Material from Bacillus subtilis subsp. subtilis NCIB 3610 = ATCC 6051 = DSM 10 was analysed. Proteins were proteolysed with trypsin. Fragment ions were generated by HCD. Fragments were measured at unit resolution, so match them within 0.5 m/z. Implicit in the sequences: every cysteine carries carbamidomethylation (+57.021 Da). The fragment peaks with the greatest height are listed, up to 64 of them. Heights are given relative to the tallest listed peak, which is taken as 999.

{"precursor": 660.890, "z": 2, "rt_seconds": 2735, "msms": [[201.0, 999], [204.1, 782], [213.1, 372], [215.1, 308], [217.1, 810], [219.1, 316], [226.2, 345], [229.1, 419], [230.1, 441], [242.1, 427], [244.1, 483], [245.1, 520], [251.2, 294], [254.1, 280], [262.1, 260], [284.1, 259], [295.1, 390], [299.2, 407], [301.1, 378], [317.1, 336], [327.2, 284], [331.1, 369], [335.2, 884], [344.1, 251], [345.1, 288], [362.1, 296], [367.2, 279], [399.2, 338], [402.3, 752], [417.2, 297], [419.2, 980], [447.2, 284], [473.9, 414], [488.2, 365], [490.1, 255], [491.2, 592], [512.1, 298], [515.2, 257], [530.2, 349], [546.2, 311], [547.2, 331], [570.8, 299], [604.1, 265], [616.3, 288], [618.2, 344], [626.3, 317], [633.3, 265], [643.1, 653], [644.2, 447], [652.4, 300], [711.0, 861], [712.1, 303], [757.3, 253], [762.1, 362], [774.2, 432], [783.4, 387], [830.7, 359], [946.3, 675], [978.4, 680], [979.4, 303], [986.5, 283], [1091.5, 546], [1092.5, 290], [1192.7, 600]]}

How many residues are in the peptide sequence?
Its length is 13 residues.

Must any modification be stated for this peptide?
Modifications to report: none.

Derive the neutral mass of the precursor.
1319.765 Da, which is the difference m/z − 1.00728 multiplied by 2.

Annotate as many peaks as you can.
y2 +GK = 204.1, y3 +M = 335.2, y5 +GV = 491.2, y6 +L = 604.1, y8 +IG = 774.2, y10 +GF = 978.4, y10^2+ = 490.1, y11 +I = 1091.5, y11^2+ = 546.2, y12 +T = 1192.7, b2 +KT = 230.1, b5 +IGF = 547.2, b10 = 986.5, y3-H2O = 317.1, y4-NH3 = 417.2, y8-NH3 = 757.3, b2-NH3 = 213.1, y10 isotope = 979.4, y11 isotope = 1092.5

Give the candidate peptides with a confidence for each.
  KTIGFIGLGVMGK [0.99]

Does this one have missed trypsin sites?
1, on the C-terminal side of K1.

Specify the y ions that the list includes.
y2, y3, y5, y6, y8, y10, y11 and y12.